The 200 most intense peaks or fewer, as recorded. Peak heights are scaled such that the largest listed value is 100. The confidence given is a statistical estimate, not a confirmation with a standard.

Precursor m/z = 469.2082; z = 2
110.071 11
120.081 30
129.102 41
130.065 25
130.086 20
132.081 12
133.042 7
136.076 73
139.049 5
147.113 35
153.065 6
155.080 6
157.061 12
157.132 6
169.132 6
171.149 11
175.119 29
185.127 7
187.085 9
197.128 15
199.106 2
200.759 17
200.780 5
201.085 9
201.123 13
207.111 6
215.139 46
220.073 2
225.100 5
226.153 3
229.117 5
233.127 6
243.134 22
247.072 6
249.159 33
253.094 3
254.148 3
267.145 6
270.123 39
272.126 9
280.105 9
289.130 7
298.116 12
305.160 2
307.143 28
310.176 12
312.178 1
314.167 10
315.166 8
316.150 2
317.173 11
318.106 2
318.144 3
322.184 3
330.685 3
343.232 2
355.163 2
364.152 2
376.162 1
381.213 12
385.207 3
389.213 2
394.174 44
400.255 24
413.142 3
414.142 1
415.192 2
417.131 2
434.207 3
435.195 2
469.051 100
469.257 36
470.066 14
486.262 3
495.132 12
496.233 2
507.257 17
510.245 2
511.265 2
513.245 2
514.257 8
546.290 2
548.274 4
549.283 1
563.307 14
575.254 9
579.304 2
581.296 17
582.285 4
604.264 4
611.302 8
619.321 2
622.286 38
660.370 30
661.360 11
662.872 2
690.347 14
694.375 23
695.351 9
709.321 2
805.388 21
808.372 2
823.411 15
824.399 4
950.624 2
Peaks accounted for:
mz,ion
129.102,y1-H2O
130.086,y1-NH3
133.042,imm C(cam)
147.113,y1
289.130,y2-H2O
298.116,b2-H2O
307.143,y2
376.162,y3-H2O
394.174,y3
413.142,b3-H2O
414.142,b3-H2O isotope
507.257,y4
622.286,y5
808.372,y6
Best candidate: EWDLSC(+57.02)K
Est. probability: 0.99
Modifications: carbamidomethylation on C6
Monoisotopic mass: 936.4011 Da
Backbone bonds with an ion: 6 of 6
Neutral mass: 936.402 Da

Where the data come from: Species: Apis mellifera. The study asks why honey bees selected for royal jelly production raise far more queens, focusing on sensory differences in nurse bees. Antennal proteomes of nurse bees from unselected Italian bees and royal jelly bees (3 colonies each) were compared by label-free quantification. For digestion, trypsin was used. Data acquired on Q Exactive.